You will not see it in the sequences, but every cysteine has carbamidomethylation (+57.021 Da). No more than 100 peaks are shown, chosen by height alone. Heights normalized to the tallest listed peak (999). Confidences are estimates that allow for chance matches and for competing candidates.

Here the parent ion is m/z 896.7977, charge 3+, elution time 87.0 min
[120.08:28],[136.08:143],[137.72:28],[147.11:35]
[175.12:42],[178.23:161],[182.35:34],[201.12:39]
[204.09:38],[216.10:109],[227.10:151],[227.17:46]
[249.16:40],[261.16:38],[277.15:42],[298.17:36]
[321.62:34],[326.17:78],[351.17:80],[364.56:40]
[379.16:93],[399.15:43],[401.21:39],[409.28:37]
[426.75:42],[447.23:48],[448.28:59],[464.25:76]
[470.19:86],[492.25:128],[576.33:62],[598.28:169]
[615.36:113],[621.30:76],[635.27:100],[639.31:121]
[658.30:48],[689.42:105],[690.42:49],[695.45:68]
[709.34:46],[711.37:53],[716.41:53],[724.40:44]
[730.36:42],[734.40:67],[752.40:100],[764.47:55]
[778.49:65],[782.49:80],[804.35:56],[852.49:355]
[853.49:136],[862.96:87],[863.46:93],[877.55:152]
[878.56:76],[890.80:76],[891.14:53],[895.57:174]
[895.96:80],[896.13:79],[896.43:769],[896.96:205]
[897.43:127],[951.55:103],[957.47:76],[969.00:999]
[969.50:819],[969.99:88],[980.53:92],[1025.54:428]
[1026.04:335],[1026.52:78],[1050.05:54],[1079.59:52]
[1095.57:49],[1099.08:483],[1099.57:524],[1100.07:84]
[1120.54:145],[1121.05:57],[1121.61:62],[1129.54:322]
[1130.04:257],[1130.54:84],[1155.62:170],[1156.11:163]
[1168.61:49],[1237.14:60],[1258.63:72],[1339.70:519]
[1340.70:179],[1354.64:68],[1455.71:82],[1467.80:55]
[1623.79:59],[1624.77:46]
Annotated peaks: 175.12 y1 +R, 615.36 y5, 716.41 y6 +T, 980.53 y8 +YT, 1079.59 y9 +V, 1339.70 y11 +PY, 1467.80 y12 +K, 734.40 y12++, 862.96 y15++ +GEA, 969.00 y17++ +PD, 1025.54 y18++ +L, 1099.08 y19++ +F, 1155.62 y20++ +L, 1237.14 y21++ +Y, 216.10 b3 +SGA, 379.16 b4 +Y, 492.25 b5 +L, 639.31 b6 +F, 752.40 b7 +L, 621.30 b6-H2O, 351.17 a4, 464.25 a5, 724.40 a7, 890.80 precursor-H2O+++, 261.16 int(LF), 326.17 int(LPD), 399.15 int(PDGE), 470.19 int(PDGEA), 598.28 int(PDGEAK), 120.08 immonium F, 136.08 immonium Y, 863.46 y15++ isotope, 891.14 precursor-H2O+++ isotope, 969.50 y17++ isotope, 1026.04 y18++ isotope, 1099.57 y19++ isotope, 1100.07 y19++ 2nd isotope, 1156.11 y20++ isotope, 1340.70 y11 isotope
Hits:
1. SGAYLFLPDGEAKPYVYTTPPFVR, probability 99%
Calculated mass: 2687.3635 Da
Precursor error: +2.9 ppm
Intensity explained: 55%
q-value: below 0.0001
Residues the ladder does not order: S1-A3, P8-D9, G10-A12, P14-Y15, Y17-T18, P20-V23

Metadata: The proteins had been digested by trypsin. Peptides were fragmented with HCD and the spectra were recorded on Orbitrap Fusion Lumos.